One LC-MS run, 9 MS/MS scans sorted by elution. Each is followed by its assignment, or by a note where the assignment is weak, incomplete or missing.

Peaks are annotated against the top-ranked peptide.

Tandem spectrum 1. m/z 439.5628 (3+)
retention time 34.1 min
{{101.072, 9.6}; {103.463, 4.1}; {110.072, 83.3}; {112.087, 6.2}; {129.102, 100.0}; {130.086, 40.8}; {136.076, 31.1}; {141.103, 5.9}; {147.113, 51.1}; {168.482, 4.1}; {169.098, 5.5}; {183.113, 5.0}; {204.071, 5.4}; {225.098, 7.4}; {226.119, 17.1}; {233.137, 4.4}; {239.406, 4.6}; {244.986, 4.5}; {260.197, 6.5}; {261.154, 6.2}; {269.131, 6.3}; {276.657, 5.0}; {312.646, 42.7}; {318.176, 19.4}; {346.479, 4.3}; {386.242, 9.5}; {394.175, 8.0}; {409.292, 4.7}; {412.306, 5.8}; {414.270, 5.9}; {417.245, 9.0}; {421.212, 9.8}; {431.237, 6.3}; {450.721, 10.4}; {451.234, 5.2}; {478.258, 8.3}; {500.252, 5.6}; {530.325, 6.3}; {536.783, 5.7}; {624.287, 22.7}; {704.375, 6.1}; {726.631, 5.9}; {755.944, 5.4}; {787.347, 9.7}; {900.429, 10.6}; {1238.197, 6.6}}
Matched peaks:
y_1 +K	147.113
y_2 +N	261.154
y_3 +G	318.176
y_4 +V	417.245
y_5 +L	530.325
b_2 +SH	225.098
b_5 +RQD	624.287
b_5++	312.646
b_6 +Y	787.347
b_6++	394.175
b_7 +L	900.429
b_7++	450.721
b_8++ +V	500.252
y_1-H2O	129.102
y_1-NH3	130.086
imm. Q	101.072
imm. H	110.072
imm. R-NH3	112.087
imm. Y	136.076
Proposed sequence: SHRQDYLVGNK
Estimated probability: 0.99
Mods: none
Share of listed intensity explained: 74%
Cleavages seen: 7 of 10
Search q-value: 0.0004
Observed mass: 1315.667 Da

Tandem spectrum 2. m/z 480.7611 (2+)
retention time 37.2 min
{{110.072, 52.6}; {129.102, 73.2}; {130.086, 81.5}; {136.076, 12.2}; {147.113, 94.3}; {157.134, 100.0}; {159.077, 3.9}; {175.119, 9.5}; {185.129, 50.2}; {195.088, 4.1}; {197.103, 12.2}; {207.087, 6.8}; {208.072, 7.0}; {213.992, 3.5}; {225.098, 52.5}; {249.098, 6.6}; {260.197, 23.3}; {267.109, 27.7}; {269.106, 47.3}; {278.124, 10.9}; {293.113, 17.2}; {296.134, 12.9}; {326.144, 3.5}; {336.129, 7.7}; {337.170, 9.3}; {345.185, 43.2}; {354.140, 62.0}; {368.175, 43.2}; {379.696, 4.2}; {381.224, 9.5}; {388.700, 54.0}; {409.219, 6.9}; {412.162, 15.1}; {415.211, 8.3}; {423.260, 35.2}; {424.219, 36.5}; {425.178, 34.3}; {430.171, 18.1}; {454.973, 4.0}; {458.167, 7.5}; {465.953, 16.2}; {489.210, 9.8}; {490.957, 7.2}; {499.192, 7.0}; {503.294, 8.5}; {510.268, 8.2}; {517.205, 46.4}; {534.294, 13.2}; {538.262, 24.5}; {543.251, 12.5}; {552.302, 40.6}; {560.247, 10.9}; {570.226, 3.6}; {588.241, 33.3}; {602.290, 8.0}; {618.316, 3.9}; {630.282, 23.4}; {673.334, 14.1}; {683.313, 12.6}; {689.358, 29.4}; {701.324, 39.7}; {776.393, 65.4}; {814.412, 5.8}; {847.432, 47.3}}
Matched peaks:
y_1 +K	147.113
y_2 +L	260.197
y_3 +Y	423.260
y_4 +E	552.302
y_5 +H	689.358
y_5++	345.185
y_6 +S	776.393
y_6++	388.700
y_7 +A	847.432
y_7++	424.219
b_2 +LA	185.129
b_4 +SH	409.219
b_5 +E	538.262
b_6 +Y	701.324
b_7 +L	814.412
y_1-H2O	129.102
y_1-NH3	130.086
y_4-H2O	534.294
y_6-H2O++	379.696
y_7-H2O++	415.211
b_6-H2O	683.313
a_2	157.134
a_4	381.224
a_5	510.268
a_6	673.334
int. AS	159.077
int. SH-CO	197.103
int. SH-H2O	207.087
int. SH	225.098
int. HE-H2O	249.098
int. HE	267.109
int. ASH-H2O	278.124
int. EY	293.113
int. ASH	296.134
int. SHE-H2O	336.129
int. SHE	354.140
int. HEY-H2O	412.162
int. ASHE	425.178
int. HEY	430.171
int. SHEY	517.205
imm. H	110.072
imm. Y	136.076
Proposed sequence: LASHEYLK
Estimated probability: 0.99
Mods: none
Share of listed intensity explained: 82%
Cleavages seen: 7 of 7
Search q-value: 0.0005
Observed mass: 959.508 Da

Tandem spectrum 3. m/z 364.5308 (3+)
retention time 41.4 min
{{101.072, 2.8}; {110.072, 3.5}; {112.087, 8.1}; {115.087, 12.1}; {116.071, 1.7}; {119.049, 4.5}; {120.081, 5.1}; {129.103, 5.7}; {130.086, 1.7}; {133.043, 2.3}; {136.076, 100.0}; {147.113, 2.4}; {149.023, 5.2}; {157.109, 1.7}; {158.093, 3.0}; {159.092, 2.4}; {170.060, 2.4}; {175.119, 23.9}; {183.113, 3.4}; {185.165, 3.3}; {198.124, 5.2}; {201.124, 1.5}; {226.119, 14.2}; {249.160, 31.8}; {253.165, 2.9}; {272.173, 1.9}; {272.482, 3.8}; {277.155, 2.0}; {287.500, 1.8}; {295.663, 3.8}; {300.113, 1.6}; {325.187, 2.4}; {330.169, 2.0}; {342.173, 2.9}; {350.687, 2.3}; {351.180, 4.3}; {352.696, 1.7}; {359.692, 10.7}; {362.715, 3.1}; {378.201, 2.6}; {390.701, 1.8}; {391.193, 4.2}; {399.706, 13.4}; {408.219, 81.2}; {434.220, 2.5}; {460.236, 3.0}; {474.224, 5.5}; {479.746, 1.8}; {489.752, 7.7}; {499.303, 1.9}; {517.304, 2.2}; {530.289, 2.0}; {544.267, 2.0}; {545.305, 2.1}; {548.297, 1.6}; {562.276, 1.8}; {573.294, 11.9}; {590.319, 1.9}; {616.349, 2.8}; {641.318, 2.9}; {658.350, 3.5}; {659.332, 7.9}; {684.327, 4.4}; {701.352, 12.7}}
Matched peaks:
y_1 +R	175.119
y_4 +VC[+57.0215]R	590.319
y_4++	295.663
y_5++ +Q	359.692
y_6++ +P	408.219
y_6+++	272.482
y_7++ +Y	489.752
b_2 +LY	277.155
y_1-H2O	157.109
y_1-NH3	158.093
y_3-NH3	474.224
y_4-NH3	573.294
y_5-NH3	701.352
y_5-NH3++	351.180
y_6-NH3++	399.706
a_2	249.160
int. PQ-CO	198.124
int. PQ	226.119
int. PQV	325.187
int. QVC[+57.0215]R	544.267
int. PQVC[+57.0215]R	641.318
imm. Q	101.072
imm. R-NH3	112.087
imm. C(cam)	133.043
imm. Y	136.076
Proposed sequence: LYPQVC[+57.0215]RR
Estimated probability: 0.99
Mods: carbamidomethylation on C6
Share of listed intensity explained: 75%
Cleavages seen: 5 of 7
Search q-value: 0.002
Observed mass: 1090.571 Da

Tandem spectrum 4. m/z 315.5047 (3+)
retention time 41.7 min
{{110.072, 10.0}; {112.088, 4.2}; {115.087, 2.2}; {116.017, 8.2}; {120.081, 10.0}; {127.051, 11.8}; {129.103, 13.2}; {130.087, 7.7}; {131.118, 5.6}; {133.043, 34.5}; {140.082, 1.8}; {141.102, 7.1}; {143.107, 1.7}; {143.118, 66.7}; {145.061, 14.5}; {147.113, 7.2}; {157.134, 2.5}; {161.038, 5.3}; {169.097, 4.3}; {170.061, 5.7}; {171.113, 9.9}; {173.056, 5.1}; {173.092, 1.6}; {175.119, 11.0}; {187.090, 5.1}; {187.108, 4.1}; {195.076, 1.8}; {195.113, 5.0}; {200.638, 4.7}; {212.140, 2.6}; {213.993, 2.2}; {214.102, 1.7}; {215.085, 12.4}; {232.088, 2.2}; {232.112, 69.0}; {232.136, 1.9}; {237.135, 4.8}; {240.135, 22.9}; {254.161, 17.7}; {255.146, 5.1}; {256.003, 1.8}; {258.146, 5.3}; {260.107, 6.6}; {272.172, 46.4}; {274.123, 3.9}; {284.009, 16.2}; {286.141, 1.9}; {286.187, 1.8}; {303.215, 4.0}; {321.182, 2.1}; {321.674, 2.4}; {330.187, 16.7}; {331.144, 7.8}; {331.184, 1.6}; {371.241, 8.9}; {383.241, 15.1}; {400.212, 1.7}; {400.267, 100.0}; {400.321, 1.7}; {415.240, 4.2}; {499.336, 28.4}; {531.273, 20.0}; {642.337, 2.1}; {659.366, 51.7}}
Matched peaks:
y_1 +K	147.113
y_2 +R	303.215
y_3 +P	400.267
y_3++	200.638
y_4 +V	499.336
y_5 +C[+57.0215]	659.366
y_5++	330.187
y_7++ +GL	415.240
b_2 +DG	173.056
b_3 +L	286.141
y_1-H2O	129.103
y_1-NH3	130.087
y_2-NH3	286.187
y_3-NH3	383.241
y_5-NH3	642.337
y_5-NH3++	321.674
a_2	145.061
a_3	258.146
int. GLC[+57.0215]	331.144
imm. R-NH3	112.088
imm. C(cam)	133.043
Proposed sequence: DGLC[+57.0215]VPRK
Estimated probability: 0.99
Mods: carbamidomethylation on C4
Share of listed intensity explained: 43%
Cleavages seen: 7 of 7
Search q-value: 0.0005
Observed mass: 943.492 Da

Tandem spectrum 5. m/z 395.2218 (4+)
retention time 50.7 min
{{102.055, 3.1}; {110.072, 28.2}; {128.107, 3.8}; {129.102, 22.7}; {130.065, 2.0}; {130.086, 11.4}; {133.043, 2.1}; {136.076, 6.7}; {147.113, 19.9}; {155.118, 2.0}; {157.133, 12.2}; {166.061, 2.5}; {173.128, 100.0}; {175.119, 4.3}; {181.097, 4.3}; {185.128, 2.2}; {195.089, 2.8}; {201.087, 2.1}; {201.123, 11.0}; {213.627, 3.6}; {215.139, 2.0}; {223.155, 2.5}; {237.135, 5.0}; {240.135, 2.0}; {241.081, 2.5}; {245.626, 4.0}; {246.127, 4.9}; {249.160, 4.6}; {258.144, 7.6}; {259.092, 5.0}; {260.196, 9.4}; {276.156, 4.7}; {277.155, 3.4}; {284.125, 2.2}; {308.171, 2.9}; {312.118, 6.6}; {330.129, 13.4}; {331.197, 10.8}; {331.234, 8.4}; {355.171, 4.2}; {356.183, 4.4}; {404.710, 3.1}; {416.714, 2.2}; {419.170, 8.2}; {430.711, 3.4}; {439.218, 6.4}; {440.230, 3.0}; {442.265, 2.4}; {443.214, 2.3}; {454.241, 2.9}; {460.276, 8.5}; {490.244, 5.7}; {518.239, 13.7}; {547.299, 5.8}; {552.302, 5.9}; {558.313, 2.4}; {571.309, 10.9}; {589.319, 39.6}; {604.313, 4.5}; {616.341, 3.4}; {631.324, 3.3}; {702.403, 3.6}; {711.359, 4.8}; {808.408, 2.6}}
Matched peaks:
y_1 +K	147.113
y_2 +L	260.196
y_6	711.359
y_6++	356.183
y_7 +P	808.408
y_7++	404.710
b_2 +VH	237.135
b_12+++	440.230
y_1-H2O	129.102
y_1-NH3	130.086
imm. H	110.072
imm. C(cam)	133.043
Proposed sequence: VHIIGHIPPGHC[+57.0215]LK
Estimated probability: 0.90
Mods: carbamidomethylation on C12
Share of listed intensity explained: 23%
Cleavages seen: 5 of 13
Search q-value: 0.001
Observed mass: 1576.858 Da

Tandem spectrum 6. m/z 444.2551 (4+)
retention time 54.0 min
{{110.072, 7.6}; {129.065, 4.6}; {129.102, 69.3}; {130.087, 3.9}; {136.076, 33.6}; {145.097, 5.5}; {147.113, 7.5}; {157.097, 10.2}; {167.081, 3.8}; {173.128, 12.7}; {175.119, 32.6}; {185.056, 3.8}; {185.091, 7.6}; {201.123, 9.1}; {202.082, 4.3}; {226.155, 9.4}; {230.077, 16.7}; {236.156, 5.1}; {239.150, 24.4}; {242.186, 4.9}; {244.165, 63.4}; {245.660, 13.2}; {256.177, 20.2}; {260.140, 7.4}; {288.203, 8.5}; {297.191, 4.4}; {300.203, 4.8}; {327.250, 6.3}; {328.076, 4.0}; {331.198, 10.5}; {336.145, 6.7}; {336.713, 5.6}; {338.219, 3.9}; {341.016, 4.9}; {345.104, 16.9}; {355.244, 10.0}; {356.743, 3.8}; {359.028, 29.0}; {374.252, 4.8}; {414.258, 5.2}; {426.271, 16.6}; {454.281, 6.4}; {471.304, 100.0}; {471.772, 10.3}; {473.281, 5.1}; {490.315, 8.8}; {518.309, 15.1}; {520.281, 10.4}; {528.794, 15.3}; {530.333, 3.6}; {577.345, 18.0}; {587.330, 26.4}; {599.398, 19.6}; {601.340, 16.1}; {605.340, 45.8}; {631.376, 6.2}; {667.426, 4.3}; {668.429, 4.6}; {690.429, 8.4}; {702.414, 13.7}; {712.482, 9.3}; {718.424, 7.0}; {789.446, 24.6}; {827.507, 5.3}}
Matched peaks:
y_1 +R	175.119
y_3 +AK	374.252
y_4 +P	471.304
y_4++	236.156
y_5 +K	599.398
y_5++	300.203
y_6 +L	712.482
y_6++	356.743
y_7 +D	827.507
y_7++	414.258
y_8++ +D	471.772
y_9++ +N	528.794
b_2 +VR	256.177
b_3 +V	355.244
b_4 +Y	518.309
b_5 +S	605.340
b_6 +L	718.424
y_4-NH3	454.281
y_9-NH3++	520.281
b_2-NH3	239.150
b_3-NH3	338.219
b_5-H2O	587.330
a_3	327.250
a_4	490.315
a_5	577.345
a_6	690.429
int. SL-CO	173.128
int. SL	201.123
int. ND-CO	202.082
int. KP	226.155
int. ND	230.077
int. LK	242.186
int. KPA	297.191
int. NDD	345.104
imm. Y	136.076
Proposed sequence: VRVYSLNDDLKPAKR
Estimated probability: 0.99
Mods: none
Share of listed intensity explained: 59%
Cleavages seen: 12 of 14
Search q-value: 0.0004
Observed mass: 1772.991 Da

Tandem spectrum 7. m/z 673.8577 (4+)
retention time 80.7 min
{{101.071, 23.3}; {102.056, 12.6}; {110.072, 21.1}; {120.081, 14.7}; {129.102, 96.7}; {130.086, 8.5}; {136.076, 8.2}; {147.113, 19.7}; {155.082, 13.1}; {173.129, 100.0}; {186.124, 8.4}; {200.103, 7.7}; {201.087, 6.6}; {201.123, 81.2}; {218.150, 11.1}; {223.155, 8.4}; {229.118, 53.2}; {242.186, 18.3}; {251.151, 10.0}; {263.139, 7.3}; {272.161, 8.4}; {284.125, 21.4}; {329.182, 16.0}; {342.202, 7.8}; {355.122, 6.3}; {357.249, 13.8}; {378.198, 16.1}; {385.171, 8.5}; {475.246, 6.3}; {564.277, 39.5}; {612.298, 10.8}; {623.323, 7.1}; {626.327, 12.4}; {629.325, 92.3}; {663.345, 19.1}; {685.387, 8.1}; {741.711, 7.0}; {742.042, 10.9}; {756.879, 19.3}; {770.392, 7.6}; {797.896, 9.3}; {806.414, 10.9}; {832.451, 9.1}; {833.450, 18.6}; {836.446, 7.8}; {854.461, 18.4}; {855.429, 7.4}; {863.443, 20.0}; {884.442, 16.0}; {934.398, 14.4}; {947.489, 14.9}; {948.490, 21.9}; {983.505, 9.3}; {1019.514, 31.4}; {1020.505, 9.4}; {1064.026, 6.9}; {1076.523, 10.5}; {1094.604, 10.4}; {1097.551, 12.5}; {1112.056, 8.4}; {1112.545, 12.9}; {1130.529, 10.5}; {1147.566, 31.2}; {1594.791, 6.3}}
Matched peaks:
y_1 +K	147.113
y_2 +A	218.150
y_4 +EQ	475.246
y_6 +PG	629.325
y_11++	626.327
y_13++ +NF	756.879
y_14++ +V	806.414
y_15++ +N	863.443
y_20++	1112.056
y_20+++	741.711
b_2 +VE	229.118
b_3 +L	342.202
b_8	854.461
y_1-H2O	129.102
y_1-NH3	130.086
y_3-NH3	329.182
y_6-NH3	612.298
y_10-NH3	1097.551
y_14-NH3	1594.791
y_14-NH3++	797.896
b_8-H2O	836.446
a_2	201.123
int. PG	155.082
int. QA	200.103
int. HL-CO	223.155
int. LK	242.186
int. HL	251.151
int. PGE	284.125
int. PGET	385.171
imm. Q	101.071
imm. E	102.056
imm. H	110.072
imm. F	120.081
y_20+++ iso1	742.042
Proposed sequence: VELKPGETLNVNFHLRTDPGEQAK
Estimated probability: 0.99
Mods: none
Share of listed intensity explained: 59%
Cleavages seen: 12 of 23
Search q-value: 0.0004
Observed mass: 2691.402 Da

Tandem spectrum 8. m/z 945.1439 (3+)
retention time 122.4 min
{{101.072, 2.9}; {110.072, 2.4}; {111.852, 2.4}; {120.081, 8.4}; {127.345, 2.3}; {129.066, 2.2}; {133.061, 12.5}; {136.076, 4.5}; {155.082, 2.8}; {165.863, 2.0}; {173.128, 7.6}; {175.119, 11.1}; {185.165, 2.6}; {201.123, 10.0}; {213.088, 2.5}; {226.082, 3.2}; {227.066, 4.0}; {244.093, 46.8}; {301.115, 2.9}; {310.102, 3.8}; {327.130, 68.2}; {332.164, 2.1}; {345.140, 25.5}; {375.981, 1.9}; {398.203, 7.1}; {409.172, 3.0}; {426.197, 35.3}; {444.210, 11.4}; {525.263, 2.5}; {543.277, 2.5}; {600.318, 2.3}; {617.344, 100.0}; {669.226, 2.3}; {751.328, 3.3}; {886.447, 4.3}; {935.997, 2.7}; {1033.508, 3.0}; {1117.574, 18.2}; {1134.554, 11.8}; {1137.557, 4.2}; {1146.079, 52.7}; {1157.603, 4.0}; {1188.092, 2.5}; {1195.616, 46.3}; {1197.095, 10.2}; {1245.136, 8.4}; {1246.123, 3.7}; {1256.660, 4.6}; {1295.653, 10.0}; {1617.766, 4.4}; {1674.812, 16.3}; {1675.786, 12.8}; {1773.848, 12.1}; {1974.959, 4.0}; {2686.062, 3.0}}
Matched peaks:
y_1 +R	175.119
y_5	617.344
y_8 +GPD	886.447
y_9 +F	1033.508
y_10 +T	1134.554
y_20++	1117.574
y_21++ +G	1146.079
y_22++ +V	1195.616
y_23++ +V	1245.136
y_24++ +T	1295.653
b_2 +DQ	244.093
b_3 +T	345.140
b_4 +V	444.210
b_5 +V	543.277
y_5-NH3	600.318
y_21-NH3++	1137.557
b_2-H2O	226.082
b_2-NH3	227.066
b_3-H2O	327.130
b_4-H2O	426.197
b_5-H2O	525.263
int. GP	155.082
int. TV-CO	173.128
int. TV	201.123
int. PD	213.088
imm. Q	101.072
imm. F	120.081
imm. Y	136.076
Proposed sequence: DQTVVGPALAAYRLEDTFGPDPTMIR
Estimated probability: 0.90
Mods: none
Share of listed intensity explained: 79%
Cleavages seen: 10 of 25
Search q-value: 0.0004
Observed mass: 2832.410 Da

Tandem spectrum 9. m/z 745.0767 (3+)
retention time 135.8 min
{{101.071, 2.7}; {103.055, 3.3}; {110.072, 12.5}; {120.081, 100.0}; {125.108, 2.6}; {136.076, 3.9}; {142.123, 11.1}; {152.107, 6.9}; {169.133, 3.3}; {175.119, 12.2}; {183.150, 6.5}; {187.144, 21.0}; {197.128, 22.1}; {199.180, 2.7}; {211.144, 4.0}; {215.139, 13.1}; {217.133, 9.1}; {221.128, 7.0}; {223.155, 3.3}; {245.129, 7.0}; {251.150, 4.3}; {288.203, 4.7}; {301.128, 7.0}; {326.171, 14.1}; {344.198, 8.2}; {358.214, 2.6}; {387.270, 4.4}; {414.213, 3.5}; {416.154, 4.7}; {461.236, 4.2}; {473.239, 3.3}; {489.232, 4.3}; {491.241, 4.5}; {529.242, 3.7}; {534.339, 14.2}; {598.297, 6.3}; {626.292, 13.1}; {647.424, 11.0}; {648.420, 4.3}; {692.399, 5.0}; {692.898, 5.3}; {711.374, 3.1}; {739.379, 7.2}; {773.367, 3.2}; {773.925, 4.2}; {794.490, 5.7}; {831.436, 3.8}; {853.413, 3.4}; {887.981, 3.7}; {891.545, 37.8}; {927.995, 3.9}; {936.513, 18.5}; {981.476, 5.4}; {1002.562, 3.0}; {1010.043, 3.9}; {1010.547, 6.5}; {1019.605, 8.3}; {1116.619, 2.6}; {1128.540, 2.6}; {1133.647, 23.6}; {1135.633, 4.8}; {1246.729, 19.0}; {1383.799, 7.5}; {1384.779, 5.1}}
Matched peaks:
y_1 +R	175.119
y_2 +L	288.203
y_3 +V	387.270
y_4 +F	534.339
y_5 +I	647.424
y_6 +F	794.490
y_7 +P	891.545
y_8 +Q	1019.605
y_9 +N	1133.647
y_10 +L	1246.729
y_11 +H	1383.799
y_11++	692.399
y_12++ +Y	773.925
y_13++ +D	831.436
y_14++ +L	887.981
y_15++ +P	936.513
y_16++ +F	1010.043
b_2 +LT	215.139
y_9-NH3	1116.619
y_15-NH3++	927.995
b_2-H2O	197.128
b_3-H2O	344.198
a_2	187.144
int. PL-CO	183.150
int. PL	211.144
int. FP-CO	217.133
int. HL-CO	223.155
int. FP	245.129
int. HL	251.150
int. YH	301.128
int. PLD	326.171
int. FPL	358.214
int. YHL	414.213
int. DYH	416.154
int. FPLD	473.239
int. PLDY	489.232
int. LDYH	529.242
int. PLDYH	626.292
int. PLDYHL	739.379
imm. Q	101.071
imm. H	110.072
imm. F	120.081
imm. Y	136.076
y_11++ iso1	692.898
y_16++ iso1	1010.547
Proposed sequence: LTFPLDYHLNQPFIFVLR
Estimated probability: 0.80
Next best: LTFPLDYHLNQPFLFVLR (prob. 0.15)
Observed mass: 2232.208 Da

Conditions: The study covers Homo sapiens and Mus musculus. The study profiles the proteome of exosomes and exomeres from cancer cell lines, tissue explants, plasma and other bodily fluids to find pan-exosome markers and cancer-specific exosomal protein biomarkers. Recorded for this sample: material: exosomes from cell culture supernatant; extract: sequential ultracentrifugation, tryptic digest. Enzyme: trypsin. The data were collected using HCD fragmentation.